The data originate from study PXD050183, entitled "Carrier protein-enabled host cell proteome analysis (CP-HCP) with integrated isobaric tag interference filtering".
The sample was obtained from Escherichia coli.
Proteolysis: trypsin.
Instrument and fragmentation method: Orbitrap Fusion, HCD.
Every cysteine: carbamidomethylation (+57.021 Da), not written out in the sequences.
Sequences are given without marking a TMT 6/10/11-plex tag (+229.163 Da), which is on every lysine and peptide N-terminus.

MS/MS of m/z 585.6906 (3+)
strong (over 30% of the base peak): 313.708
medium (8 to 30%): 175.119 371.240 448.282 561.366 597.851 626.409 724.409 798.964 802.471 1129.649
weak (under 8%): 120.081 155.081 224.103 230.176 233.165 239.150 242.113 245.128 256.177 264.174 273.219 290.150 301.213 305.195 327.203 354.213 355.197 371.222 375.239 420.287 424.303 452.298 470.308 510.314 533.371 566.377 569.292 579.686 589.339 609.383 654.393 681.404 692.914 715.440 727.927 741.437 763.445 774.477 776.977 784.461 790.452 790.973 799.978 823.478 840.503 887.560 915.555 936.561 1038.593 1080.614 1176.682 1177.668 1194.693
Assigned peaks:
175.119	y1+ +R
371.240	y3+ +PV
264.174	y4++ +R
626.409	y5+ +V
313.708	y5++
741.437	y6+ +D
371.222	y6++
840.503	y7+ +V
1194.693	y11+
597.851	y11++
654.393	y12++ +L
727.927	y13++ +F
715.440	b5+
802.471	b6+ +S
915.555	b7+ +L
1129.649	b9+ +VD
692.914	b11++ +VR
790.973	b13++ +PV
256.177	y2-H2O+
354.213	y3-NH3+
510.314	y4-NH3+
609.383	y5-NH3+
305.195	y5-NH3++
724.409	y6-NH3+
823.478	y7-NH3+
936.561	y8-NH3+
1080.614	y10-NH3+
1176.682	y11-H2O+
1177.668	y11-NH3+
589.339	y11-NH3++
784.461	b6-H2O+
887.560	a7+
579.686	p-H2O+++
155.081	internal-PG
224.103	internal-PGS-H2O
242.113	internal-PGS
355.197	internal-LPGS
452.298	internal-VRPV
569.292	internal-PGSLVD
120.081	immonium F
Top hit: AFLPGSLVDVRPVR - very strong, 99%
PTMs: only the fixed ones; Chemical formula: C78[13C]4H136N21[15N]O20; Bond coverage: 11 of 13; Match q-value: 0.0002; Protein: Small ribosomal subunit protein bS1 (rpsA, P0AG69); Residues: 129-142; Measured neutral mass: 1754.050 Da